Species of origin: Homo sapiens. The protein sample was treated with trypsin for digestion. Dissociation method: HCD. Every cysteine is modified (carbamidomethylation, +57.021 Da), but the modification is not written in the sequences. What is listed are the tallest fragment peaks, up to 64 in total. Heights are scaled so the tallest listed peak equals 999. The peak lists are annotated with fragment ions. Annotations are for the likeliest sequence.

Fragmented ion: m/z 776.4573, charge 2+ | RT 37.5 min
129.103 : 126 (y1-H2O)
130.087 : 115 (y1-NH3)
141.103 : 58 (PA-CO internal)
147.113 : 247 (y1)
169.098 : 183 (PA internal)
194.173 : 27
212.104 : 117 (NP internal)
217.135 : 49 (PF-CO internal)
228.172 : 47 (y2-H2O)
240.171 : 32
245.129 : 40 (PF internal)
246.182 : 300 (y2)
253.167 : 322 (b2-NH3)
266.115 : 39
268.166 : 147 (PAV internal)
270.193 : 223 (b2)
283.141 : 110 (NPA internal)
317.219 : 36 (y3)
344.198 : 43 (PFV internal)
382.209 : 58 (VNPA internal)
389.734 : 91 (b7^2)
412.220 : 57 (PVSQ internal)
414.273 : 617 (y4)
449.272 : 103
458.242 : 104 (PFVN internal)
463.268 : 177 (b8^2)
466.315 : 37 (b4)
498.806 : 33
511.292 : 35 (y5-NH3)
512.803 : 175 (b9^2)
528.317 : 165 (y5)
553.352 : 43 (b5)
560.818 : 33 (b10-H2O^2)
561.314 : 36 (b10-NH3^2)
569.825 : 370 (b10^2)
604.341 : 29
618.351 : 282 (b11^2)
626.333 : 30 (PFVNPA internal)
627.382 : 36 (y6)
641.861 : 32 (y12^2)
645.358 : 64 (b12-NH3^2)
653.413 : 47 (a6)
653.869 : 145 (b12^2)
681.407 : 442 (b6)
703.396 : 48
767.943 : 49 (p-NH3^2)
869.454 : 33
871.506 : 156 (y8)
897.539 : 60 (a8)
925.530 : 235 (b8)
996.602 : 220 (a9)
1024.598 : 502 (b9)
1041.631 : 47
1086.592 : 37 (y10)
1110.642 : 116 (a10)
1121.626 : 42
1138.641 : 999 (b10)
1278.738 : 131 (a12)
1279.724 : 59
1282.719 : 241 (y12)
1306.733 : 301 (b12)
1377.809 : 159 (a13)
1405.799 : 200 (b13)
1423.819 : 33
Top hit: IRPVSQPFVNPAVK
Confidence: high, 99%
Other candidates: none in contention
PTMs: none
Monoisotopic mass: 1550.8933 Da
Precursor error: +4.3 ppm
Intensity explained: 94%
Bond coverage: 11 of 13
Protein: Uncharacterized protein C1orf87 (C1orf87, Q8N0U7)
Position in protein: 452-465
Organism: Homo sapiens
Precursor neutral mass: 1550.900 Da
Order not fixed by the main ion series: I1-R2, P3-V4